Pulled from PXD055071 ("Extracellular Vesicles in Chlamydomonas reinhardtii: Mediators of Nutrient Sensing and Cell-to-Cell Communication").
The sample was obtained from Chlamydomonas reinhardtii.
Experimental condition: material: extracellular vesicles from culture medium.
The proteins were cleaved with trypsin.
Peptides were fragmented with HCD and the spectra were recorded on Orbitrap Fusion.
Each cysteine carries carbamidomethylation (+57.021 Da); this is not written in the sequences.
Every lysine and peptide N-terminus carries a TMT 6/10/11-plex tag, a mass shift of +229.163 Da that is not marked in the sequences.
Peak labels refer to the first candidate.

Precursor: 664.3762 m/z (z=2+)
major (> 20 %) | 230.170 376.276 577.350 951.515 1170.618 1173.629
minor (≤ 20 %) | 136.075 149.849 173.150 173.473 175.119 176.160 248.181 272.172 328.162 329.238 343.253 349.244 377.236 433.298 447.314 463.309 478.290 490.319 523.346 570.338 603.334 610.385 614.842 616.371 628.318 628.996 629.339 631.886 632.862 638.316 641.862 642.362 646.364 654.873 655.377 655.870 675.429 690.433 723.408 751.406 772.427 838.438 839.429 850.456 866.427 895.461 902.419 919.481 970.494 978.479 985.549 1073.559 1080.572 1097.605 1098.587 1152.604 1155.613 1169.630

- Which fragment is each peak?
  230.17: tag ion; 349.24: a1; 376.28: y1; 377.24: b1; 433.30: y2; 478.29: b2; 490.32: y3; 577.35: y4; 638.32: b3; 655.38: prec-H2O²⁺; 655.87: prec-NH3²⁺; 690.43: y5; 723.41: a4; 751.41: b4; 838.44: b5; 850.46: y6; 895.46: b6; 951.52: y7

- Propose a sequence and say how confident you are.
    FTCISGGK [99%]

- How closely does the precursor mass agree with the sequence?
  The m/z calculates to 664.3759, so the error is +0.5 ppm.

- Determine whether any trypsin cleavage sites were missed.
  None were missed.

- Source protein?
  Glucosidase 2 subunit beta (CHLRE_17g725350v5, A0A2K3CQK9), residues 41 to 48.

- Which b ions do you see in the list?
  b1, b2, b3, b4, b5 and b6.